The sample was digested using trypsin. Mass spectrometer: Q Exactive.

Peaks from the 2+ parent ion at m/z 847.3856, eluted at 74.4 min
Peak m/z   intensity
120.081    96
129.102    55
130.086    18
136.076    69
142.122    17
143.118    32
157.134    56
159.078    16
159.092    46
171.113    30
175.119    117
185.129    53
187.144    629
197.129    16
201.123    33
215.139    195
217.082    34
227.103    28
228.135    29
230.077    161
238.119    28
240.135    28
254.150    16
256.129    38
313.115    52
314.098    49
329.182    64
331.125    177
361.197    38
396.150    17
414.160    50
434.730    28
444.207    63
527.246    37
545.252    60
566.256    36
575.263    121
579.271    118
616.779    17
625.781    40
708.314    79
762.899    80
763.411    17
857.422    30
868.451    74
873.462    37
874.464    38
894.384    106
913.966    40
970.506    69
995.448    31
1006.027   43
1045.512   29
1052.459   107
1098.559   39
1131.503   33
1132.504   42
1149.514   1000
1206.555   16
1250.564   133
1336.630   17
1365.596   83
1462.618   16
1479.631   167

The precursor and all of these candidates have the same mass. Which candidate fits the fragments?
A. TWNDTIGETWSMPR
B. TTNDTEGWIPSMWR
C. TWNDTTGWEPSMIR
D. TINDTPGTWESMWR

D; TINDTPGTWESMWR. Ion matches (b and y): 1 for A, 3 for B, 1 for C and 17 for D.

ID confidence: secure, 99%
Fragment assignments:
- 175.12: y1
- 361.20: y2
- 579.27: y4
- 708.31: y5
- 894.38: y6
- 995.45: y7
- 1052.46: y8
- 1149.51: y9
- 575.26: y9^2
- 1250.56: y10
- 625.78: y10^2
- 1365.60: y11
- 1479.63: y12
- 215.14: b2
- 329.18: b3
- 444.21: b4
- 545.25: b5
- 1131.50: y9-H2O
- 1132.50: y9-NH3
- 566.26: y9-H2O^2
- 616.78: y10-H2O^2
- 1462.62: y12-NH3
- 197.13: b2-H2O
- 527.25: b5-H2O
- 187.14: a2
- 159.08: internal GT
- 217.08: internal DT
- 228.14: internal IN
- 230.08: internal ND
- 238.12: internal TPG-H2O
- 256.13: internal TPG
- 313.12: internal NDT-H2O
- 331.13: internal NDT
- 159.09: immonium W